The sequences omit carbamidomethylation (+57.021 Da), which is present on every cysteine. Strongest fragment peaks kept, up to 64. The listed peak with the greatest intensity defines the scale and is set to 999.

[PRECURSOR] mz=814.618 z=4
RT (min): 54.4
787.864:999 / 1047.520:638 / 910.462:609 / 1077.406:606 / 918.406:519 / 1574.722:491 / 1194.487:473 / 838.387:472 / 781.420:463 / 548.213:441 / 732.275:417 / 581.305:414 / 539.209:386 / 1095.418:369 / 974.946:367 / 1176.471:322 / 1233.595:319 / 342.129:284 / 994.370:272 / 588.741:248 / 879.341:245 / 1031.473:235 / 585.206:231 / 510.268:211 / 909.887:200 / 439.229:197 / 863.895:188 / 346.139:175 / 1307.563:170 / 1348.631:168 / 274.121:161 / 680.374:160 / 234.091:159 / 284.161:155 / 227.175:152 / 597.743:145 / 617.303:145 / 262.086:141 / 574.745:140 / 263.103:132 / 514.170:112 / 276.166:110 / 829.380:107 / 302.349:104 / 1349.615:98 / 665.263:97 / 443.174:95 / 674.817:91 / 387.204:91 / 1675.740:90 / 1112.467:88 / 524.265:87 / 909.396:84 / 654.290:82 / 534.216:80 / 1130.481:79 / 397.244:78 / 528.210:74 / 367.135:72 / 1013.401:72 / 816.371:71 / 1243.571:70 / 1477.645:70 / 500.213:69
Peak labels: 227.18 -> internal IL, 234.09 -> internal CT-CO, 262.09 -> internal CT, 263.10 -> internal FD, 274.12 -> internal LC, 276.17 -> y(2), 342.13 -> internal PED, 367.14 -> b(3), 387.20 -> internal ILC, 439.23 -> y(3), 443.17 -> internal TPED, 510.27 -> y(4), 514.17 -> b(4), 524.27 -> y(9)++, 528.21 -> internal PEDW, 539.21 -> b(9)-H2O++, 548.21 -> b(9)++, 581.31 -> y(5), 585.21 -> b(5), 588.74 -> b(10)-H2O++, 597.74 -> b(10)++, 617.30 -> y(10)++, 654.29 -> b(11)++, 665.26 -> internal PEDWH, 674.82 -> y(11)++, 680.37 -> y(6), 732.28 -> b(6), 781.42 -> y(7), 787.86 -> y(13)++, 829.38 -> y(14)-H2O++, 838.39 -> y(14)++, 879.34 -> b(7), 909.40 -> y(15)-H2O++, 909.89 -> y(15)-NH3++, 910.46 -> y(8), 918.41 -> y(15)++, 974.95 -> y(16)++, 994.37 -> b(8), 1047.52 -> y(9), 1077.41 -> b(9)-H2O, 1095.42 -> b(9), 1130.48 -> b(10)-CH4SO, 1176.47 -> b(10)-H2O, 1194.49 -> b(10), 1233.60 -> y(10), 1243.57 -> b(11)-CH4SO, 1307.56 -> b(11), 1348.63 -> y(11), 1574.72 -> y(13)
Top candidate: NDHM(ox)AFFDTVILCTPEDWHETVAAYTR (prob. 99%)
Formula: C144H207N37O46S2 | Explained intensity: 88% | Bond coverage: 22 of 26 | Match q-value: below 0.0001 | Neutral mass: 3254.443 Da

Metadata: The sample derives from Giardia duodenalis assemblage B. Digestion of the proteins employed trypsin. The spectra come from Q Exactive HF, and fragmentation was by HCD.